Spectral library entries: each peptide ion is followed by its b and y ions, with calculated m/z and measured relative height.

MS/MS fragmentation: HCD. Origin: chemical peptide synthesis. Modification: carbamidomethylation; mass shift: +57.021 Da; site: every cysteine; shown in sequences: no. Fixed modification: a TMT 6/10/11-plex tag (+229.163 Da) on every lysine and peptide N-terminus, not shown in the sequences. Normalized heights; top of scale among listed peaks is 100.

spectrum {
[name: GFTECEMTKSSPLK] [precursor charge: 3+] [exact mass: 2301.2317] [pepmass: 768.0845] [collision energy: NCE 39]
#peak_mz	Intensity	assignment
287.192	39	b1
376.276	100	y1
434.260	27	b2
489.360	9	y2
535.308	20	b3
559.371	15	y6(2+)
586.413	90	y3
609.895	15	y7(2+)
664.350	29	b4
673.445	39	y4
675.415	17	y8(2+)
739.936	12	y9(2+)
760.477	43	y5
771.888	18	b9(2+)
815.404	15	b10(2+)
819.952	11	y10(2+)
824.381	14	b5
858.920	14	b11(2+)
884.473	10	y11(2+)
934.997	9	y12(2+)
953.424	30	b6
963.989	5	b13(2+)
1008.531	5	y13(2+)
1084.464	15	b7
1185.512	12	b8
1218.782	5	y7
}

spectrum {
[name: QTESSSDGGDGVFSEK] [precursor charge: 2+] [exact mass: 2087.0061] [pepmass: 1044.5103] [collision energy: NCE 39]
#peak_mz	Intensity	assignment
358.229	95	b1
376.276	100	y1
459.276	39	b2
505.318	33	y2
588.319	60	b3
592.350	66	y3
675.351	31	b4
739.419	55	y4
762.383	17	b5
838.487	9	y5
849.415	11	b6
895.509	91	y6
964.442	67	b7
1010.536	8	y7
1021.464	8	b8
1067.557	4	y8
1078.485	6	b9
1124.578	41	y9
1193.512	30	b10
1239.605	4	y10
1250.533	17	b11
1326.637	5	y11
1349.602	8	b12
1413.670	4	y12
1500.702	5	y13
}

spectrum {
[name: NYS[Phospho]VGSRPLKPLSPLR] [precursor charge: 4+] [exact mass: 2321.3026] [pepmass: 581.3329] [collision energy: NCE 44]
#peak_mz	Intensity	assignment
175.119	100	y1
288.203	2	y2
341.716	2	y6(2+)
344.213	26	b1
385.256	10	y3
472.288	10	y4
498.322	2	y11(3+)
507.276	10	b2
517.330	2	y12(3+)
520.345	11	y7(2+)
550.352	6	y13(3+)
576.887	4	y8(2+)
585.372	14	y5
625.413	40	y9(2+)
682.425	29	y6
746.980	1	y11(2+)
775.491	3	y12(2+)
}

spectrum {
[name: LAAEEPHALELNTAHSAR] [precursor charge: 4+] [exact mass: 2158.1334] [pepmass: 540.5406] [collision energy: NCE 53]
#peak_mz	Intensity	assignment
175.119	68	y1
235.627	20	y4(2+)
246.156	17	y2
271.146	3	y5(2+)
333.188	67	y3
343.254	63	b1
414.291	84	b2
470.247	41	y4
485.328	80	b3
489.266	59	b7(2+)
524.785	16	b8(2+)
541.284	17	y5
581.327	3	b9(2+)
614.371	83	b4
642.332	7	y6
645.848	2	b10(2+)
743.414	100	b5
756.375	6	y7
840.466	20	b6
869.459	3	y8
998.501	2	y9
1111.585	2	y10
1182.623	1	y11
}

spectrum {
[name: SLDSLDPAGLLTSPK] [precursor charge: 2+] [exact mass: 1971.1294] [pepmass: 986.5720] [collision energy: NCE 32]
#peak_mz	Intensity	assignment
317.202	6	b1
376.276	5	y1
430.286	6	b2
473.328	46	y2
545.313	32	b3
556.847	1	y9(2+)
560.361	18	y3
632.345	8	b4
661.408	16	y4
745.429	11	b5
774.492	10	y5
860.456	100	b6
887.576	3	y6
944.598	8	y7
957.509	2	b7
1015.635	2	y8
1028.546	6	b8
1085.568	7	b9
1112.688	70	y9
1198.652	9	b10
1227.715	7	y10
1311.736	7	b11
1340.799	2	y11
1412.783	5	b12
1427.831	10	y12
1499.815	5	b13
1542.858	3	y13
1655.942	1	y14
}

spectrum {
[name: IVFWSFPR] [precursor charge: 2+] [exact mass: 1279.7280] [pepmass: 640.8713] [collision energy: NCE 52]
#peak_mz	Intensity	assignment
175.119	46	y1
272.172	34	y2
343.254	100	b1
419.240	4	y3
442.323	66	b2
506.272	5	y4
589.391	30	b3
692.352	2	y5
775.470	3	b4
839.420	1	y6
938.488	1	y7
}

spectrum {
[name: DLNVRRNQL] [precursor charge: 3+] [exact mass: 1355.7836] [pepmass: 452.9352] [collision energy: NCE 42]
#peak_mz	Intensity	assignment
132.102	9	y1
345.197	100	b1
393.241	1	y6(2+)
414.250	10	b5(2+)
450.262	26	y7(2+)
458.281	46	b2
492.301	5	b6(2+)
506.804	15	y8(2+)
530.305	5	y4
549.323	15	b7(2+)
572.324	35	b3
671.393	10	b4
785.474	2	y6
899.517	2	y7
}

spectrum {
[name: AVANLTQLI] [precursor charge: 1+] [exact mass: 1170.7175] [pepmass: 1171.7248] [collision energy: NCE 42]
#peak_mz	Intensity	assignment
132.102	1	y1
301.207	100	b1
400.276	71	b2
471.313	54	b3
585.356	68	b4
698.440	14	b5
799.488	5	b6
927.546	1	b7
}

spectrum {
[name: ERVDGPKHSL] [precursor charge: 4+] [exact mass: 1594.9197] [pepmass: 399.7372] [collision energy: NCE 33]
#peak_mz	Intensity	assignment
110.071	40	immonium H
132.102	8	y1
219.134	15	y2
258.161	4	b2(2+)
356.193	4	y3
359.213	1	b1
365.208	46	b4(2+)
393.719	10	b5(2+)
414.252	100	b7(3+)
434.266	4	y6(2+)
442.245	2	b6(2+)
459.938	46	b8(3+)
488.949	5	b9(3+)
491.780	3	y7(2+)
541.314	1	y8(2+)
620.874	3	b7(2+)
729.409	1	b4
}

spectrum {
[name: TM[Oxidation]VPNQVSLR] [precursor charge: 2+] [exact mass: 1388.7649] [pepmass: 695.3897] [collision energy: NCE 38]
#peak_mz	Intensity	assignment
175.119	100	y1
288.203	13	y2
331.218	56	b1
375.235	13	y3
407.233	2	y7(2+)
474.303	7	y4
478.253	24	b2
577.322	34	b3
602.362	6	y5
674.374	3	b4
716.405	3	y6
788.417	6	b5
813.458	59	y7
912.526	14	y8
916.476	6	b6
1015.544	2	b7
1059.562	2	y9
}

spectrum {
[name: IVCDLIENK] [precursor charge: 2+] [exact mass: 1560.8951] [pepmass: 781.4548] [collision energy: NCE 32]
#peak_mz	Intensity	assignment
343.254	99	b1
376.276	30	y1
442.323	53	b2
490.319	58	y2
602.353	16	b3
619.361	58	y3
717.380	100	b4
732.445	34	y4
830.464	46	b5
845.529	69	y5
943.548	46	b6
960.556	22	y6
1072.591	39	b7
1120.587	53	y7
1186.634	14	b8
1219.655	83	y8
}